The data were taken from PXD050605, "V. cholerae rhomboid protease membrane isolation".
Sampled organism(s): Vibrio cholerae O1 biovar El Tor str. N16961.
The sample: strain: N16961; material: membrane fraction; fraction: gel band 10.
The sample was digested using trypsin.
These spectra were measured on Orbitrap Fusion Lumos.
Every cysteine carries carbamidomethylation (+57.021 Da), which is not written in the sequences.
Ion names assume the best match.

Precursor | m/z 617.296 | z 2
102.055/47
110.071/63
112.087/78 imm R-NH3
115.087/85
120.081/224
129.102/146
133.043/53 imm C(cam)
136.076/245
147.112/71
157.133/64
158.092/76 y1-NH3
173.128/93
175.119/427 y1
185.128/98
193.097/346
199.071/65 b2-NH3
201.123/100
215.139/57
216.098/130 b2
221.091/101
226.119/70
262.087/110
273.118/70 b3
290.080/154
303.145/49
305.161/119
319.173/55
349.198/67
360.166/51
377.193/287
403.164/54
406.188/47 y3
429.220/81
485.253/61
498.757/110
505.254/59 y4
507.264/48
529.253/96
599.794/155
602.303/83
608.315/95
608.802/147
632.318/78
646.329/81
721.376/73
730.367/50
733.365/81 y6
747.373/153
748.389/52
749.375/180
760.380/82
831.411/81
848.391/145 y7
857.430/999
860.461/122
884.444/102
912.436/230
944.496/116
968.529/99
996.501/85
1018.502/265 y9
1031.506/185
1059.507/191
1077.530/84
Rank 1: SQGLDDLVCAR
Chance of being right: 99%
Modifications: only the fixed ones; Chemical formula: C49H84N16O19S; Calculated monoisotopic mass: 1232.5819 Da; Share of listed intensity explained: 18%; Bond coverage: 7 of 10; Protein match: CTP synthase (pyrG, Q9KPC4); Taxon: Vibrio cholerae; Residues whose order the peaks leave open: S1-Q2, D6-L7, C9-A10
Probable second peptide in the scan: GYRPQFYFR, charge 2, m/z 617.31; its peaks: 221.091 (b2); 377.193 (b3); 485.253 (y3); 602.303 (b5); 632.318 (y4); 749.375 (b6); 760.380 (y5); 857.430 (y6); 912.436 (b7); 1059.507 (b8)